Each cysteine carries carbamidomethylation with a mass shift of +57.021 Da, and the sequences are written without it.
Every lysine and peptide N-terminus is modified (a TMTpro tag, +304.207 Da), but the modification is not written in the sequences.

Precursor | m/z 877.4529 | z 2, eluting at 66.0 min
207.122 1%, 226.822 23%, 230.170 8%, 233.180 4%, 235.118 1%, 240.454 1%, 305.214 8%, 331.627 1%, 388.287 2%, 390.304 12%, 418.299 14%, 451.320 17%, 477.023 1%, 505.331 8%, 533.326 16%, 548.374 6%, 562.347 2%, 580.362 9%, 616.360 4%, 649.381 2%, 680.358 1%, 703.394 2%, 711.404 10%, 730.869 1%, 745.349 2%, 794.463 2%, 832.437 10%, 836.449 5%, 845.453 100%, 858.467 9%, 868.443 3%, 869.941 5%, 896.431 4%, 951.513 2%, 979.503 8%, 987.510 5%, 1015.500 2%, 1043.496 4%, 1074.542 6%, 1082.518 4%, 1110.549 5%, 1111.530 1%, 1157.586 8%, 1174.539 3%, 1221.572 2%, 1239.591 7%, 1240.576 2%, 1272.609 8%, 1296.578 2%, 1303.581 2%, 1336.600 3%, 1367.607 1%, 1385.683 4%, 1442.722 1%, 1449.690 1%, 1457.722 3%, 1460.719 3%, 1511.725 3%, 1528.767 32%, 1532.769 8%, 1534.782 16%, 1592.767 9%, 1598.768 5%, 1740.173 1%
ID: IDM[Oxidation]SEFMEK
ID confidence: 99%
Theoretical neutral mass: 1752.8923 Da | Mass error: -0.6 ppm | Intensity explained: 61% | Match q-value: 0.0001
Labelled peaks: 451.320 is y1, 580.362 is y2, 711.404 is y3, 858.467 is y4, 987.510 is y5, 1074.542 is y6, 1221.572 is y7, 1336.600 is y8, 418.299 is b1, 533.326 is b2, 680.358 is b3, 896.431 is b5, 1043.496 is b6, 1174.539 is b7, 1303.581 is b8, 562.347 is y2-H2O, 1272.609 is y8-CH4SO, 616.360 is b3-CH4SO, 703.394 is b4-CH4SO, 832.437 is b5-CH4SO, 979.503 is b6-CH4SO, 1239.591 is b8-CH4SO, 390.304 is a1, 505.331 is a2, 1015.500 is a6, 845.453 is p-CH4SO^2, 868.443 is p-H2O^2, 305.214 is cleaved tag

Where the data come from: Protease used: trypsin. The measurements were made on Orbitrap Fusion Lumos.